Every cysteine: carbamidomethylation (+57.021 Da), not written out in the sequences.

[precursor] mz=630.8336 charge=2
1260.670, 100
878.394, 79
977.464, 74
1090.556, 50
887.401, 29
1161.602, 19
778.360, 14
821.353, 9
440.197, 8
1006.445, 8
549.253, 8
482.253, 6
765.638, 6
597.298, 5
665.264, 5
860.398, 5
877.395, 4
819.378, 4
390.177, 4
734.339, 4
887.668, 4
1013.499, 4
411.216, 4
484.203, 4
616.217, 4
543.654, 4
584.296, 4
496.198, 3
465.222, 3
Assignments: 411.216 y3 +YTK; 482.253 y4 +A; 597.298 y5 +D; 734.339 y6 +H; 878.394 y8 +GS; 977.464 y9 +V; 1090.556 y10 +I; 1161.602 y11 +A; 1013.499 b10; 860.398 y8-H2O
Peptide: VAIVGSHDAYTK - secure
Modified residues: none; Molecular formula: C56H89N15O18; Calculated monoisotopic mass: 1259.6510 Da; Explained intensity: 53%; Protein match: Thioredoxin domain-containing protein (P43SY_003096, A0AAD5QEF7); Neutral mass: 1259.653 Da

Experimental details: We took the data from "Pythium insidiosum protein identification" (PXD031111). The sample under study is from Pythium sp. PV So7. Digestion was done with trypsin. Run on Bruker Daltonics micrOTOF series.